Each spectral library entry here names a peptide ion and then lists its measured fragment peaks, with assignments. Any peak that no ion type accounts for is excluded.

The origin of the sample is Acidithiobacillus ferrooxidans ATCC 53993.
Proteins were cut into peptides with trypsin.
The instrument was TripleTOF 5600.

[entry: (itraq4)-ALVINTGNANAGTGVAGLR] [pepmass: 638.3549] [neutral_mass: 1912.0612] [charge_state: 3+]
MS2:
271.173;10 [y2-NH3+] 328.197;9 [y3-NH3+] 329.231;57 [b2+] 399.239;12 [y4-NH3+] 400.305;22 [a3+] 416.256;20 [y4+] 428.297;100 [b3+] 541.386;43 [b4+]
572.347;38 [y6+] 655.420;33 [b5+] 673.393;20 [y7+] 712.402;14 [y8-H2O+] 730.417;55 [y8+] 756.469;12 [b6+] 801.448;29 [y9+] 898.472;11 [y10-NH3+]
910.500;8 [b8-NH3+] 915.492;36 [y10+] 927.516;12 [b8+] 986.530;11 [y11+] 998.560;12 [b9+] 1100.570;9 [y12+]
END
P(correct): 0.99

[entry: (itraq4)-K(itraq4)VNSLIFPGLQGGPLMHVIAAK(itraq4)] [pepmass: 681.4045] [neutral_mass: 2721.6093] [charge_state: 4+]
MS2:
110.073;53 [imm(H)] 120.082;47 [imm(F)] 268.164;19 [int(PGL)] 291.216;100 [y1+] 345.226;35 [y2-NH3+] 350.220;30 [b4-H2O++] 359.225;48 [b4++] 362.251;93 [y2+]
396.224;20 [int(PGLQ)] 415.276;15 [y3-H2O+] 417.305;21 [b1+] 433.287;68 [y3+] 472.301;29 [b6++] 546.365;77 [y4+] 630.413;77 [b3+] 645.440;44 [y5+]
689.450;27 [a4+] 699.435;52 [b4-H2O+] 717.440;47 [b4+] 782.496;32 [y6+] 802.529;40 [a5+] 812.516;19 [b5-H2O+] 830.533;29 [b5+] 913.526;18 [y7+]
943.605;38 [b6+] 1237.690;16 [y11+] 1632.930;17 [y15+]
END
P(correct): 0.99

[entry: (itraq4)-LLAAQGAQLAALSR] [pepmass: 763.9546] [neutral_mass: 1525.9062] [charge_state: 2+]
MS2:
230.200;26 [a1+] 258.194;52 [b1+] 371.276;45 [b2+] 442.315;62 [b3+] 446.271;14 [y4+] 513.352;38 [b4+] 534.300;58 [y11-H2O++] 613.358;12 [y6-NH3+]
641.412;19 [b5+] 741.439;14 [y7-NH3+] 758.450;17 [y7+] 769.461;28 [b7+] 829.474;25 [y8+] 886.510;100 [y9+] 897.526;14 [b8+] 997.525;26 [y10-NH3+]
1014.552;69 [y10+] 1085.598;97 [y11+] 1156.638;98 [y12+] 1269.720;99 [y13+] 1526.902;70 [precursor+]
END
P(correct): 0.99